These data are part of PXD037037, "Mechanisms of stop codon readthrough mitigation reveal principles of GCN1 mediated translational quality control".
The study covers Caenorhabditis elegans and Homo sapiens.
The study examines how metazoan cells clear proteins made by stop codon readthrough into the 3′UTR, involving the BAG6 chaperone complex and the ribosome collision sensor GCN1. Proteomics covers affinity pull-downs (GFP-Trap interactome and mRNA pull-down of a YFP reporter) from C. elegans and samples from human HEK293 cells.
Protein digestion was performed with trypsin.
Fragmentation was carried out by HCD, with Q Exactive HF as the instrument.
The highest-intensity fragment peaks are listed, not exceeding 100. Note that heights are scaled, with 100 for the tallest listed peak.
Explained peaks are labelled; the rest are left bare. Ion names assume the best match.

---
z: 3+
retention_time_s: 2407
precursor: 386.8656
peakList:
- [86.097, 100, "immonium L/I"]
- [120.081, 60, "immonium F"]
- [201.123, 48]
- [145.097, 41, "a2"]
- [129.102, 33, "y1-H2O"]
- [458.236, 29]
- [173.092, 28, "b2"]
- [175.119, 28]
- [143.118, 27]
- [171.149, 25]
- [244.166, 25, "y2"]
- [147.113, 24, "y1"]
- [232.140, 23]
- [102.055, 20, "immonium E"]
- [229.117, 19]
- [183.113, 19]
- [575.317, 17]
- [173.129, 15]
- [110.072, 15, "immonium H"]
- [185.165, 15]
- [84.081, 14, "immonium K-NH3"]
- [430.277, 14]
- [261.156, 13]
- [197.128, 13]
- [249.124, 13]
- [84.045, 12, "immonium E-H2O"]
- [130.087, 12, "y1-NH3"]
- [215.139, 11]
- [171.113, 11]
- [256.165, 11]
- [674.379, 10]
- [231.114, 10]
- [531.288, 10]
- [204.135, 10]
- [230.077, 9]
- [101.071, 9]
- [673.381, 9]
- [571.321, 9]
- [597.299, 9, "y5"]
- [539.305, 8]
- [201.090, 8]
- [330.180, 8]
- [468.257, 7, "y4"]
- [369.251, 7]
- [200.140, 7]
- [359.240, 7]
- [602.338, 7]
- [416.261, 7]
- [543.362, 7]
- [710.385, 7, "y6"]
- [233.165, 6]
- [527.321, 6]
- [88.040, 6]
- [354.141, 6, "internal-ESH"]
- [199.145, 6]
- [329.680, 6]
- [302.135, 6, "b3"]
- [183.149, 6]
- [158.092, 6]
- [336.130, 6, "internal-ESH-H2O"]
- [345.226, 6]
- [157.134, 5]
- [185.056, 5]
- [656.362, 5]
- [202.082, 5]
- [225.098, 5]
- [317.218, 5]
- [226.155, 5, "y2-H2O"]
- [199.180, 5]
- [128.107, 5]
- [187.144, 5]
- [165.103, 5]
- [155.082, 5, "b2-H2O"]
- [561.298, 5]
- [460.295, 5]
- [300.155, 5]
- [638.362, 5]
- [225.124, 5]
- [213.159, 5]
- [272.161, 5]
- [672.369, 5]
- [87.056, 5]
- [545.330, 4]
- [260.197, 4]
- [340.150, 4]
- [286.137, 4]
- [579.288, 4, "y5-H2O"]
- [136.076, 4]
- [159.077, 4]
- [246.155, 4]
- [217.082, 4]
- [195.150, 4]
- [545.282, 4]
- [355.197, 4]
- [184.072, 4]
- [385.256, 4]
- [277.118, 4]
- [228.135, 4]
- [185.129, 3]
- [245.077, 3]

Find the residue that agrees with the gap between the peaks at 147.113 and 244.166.
Difference 97.053, in line with proline (P) (residue mass 97.053).

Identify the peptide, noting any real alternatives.
TAEFLESHPK
Estimated confidence: very strong, 99%

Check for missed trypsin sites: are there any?
There are none.

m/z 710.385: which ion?
Ion y6 is the peak at m/z 710.385: the last 6 residues (LESHPK), charge 1+.

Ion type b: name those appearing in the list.
b2 and b3.

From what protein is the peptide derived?
plant cystathionine gamma-synthase (cbl-1, O02215, Caenorhabditis elegans), residues 331 to 340.